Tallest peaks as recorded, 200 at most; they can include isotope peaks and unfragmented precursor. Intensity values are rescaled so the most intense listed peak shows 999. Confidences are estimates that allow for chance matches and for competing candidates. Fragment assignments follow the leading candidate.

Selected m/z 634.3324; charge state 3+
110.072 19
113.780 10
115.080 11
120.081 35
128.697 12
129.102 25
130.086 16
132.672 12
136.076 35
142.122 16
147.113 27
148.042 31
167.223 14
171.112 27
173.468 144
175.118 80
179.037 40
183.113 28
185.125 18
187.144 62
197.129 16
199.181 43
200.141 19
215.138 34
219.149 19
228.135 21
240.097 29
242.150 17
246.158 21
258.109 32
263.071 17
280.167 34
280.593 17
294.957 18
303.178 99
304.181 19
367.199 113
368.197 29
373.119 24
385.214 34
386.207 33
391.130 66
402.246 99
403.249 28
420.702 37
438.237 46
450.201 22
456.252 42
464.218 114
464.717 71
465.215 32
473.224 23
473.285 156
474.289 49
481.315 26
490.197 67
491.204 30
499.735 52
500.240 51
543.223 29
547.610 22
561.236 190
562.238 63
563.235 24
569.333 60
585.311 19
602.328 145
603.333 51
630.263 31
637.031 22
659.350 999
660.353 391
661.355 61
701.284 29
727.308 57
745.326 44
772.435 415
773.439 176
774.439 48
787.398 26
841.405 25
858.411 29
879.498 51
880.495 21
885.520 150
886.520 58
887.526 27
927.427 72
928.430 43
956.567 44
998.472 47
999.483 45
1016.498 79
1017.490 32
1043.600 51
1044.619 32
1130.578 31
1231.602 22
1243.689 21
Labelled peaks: 659.350 y7, 772.435 y8, 660.353 y7 M+1, 561.236 b5, 773.439 y8 M+1, 473.285 y5, 885.520 y9, 602.328 y6, 303.178 y3, 402.246 y4, 175.118 y1, 927.427 b9-H2O, 490.197 b4, 391.130 b3, 562.238 b5 M+1, 661.355 y7 M+2, 569.333 internal PSLSAL, 886.520 y9 M+1, 727.308 b7-H2O, 603.333 y6 M+1, 1043.600 y11, 474.289 y5 M+1, 774.439 y8 M+2, 998.472 b10-H2O, 999.483 b10-H2O M+1, 745.326 b7, 956.567 y10, 928.430 b9-H2O M+1, 456.252 y5-NH3, 385.214 y4-NH3, 386.207 internal SQVA, 258.109 internal GEA, 148.042 a1, 491.204 b4 M+1, 543.223 b5-H2O, 240.097 internal GEA-H2O, 858.411 b8, 403.249 y4 M+1, 171.112 internal VA, 887.526 y9 M+2, 373.119 b3-H2O, 228.135 internal QV, 1243.689 y13, 246.158 y2, 585.311 y6-NH3, 200.141 internal QV-CO, 304.181 y3 M+1, 263.071 b2
Sequence: (fo)-M(ox)SQVAPSLSALIGEAVGAR
Est. probability: 0.55
Could also be: M(ox)S(fo)QVAPSLSALIGEAVGAR, probability 0.35
These differ only in where the modification sits.
From protein: Nucleolar protein 56 (NOP56, O00567); Taxon: Homo sapiens; Measured neutral mass: 1899.975 Da

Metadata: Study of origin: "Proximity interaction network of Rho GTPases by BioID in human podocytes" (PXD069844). Species sampled: Homo sapiens. Conditions of this sample: material: immortalized podocytes, streptavidin pulldown. Enzyme: trypsin. Analysis was carried out on Orbitrap Fusion.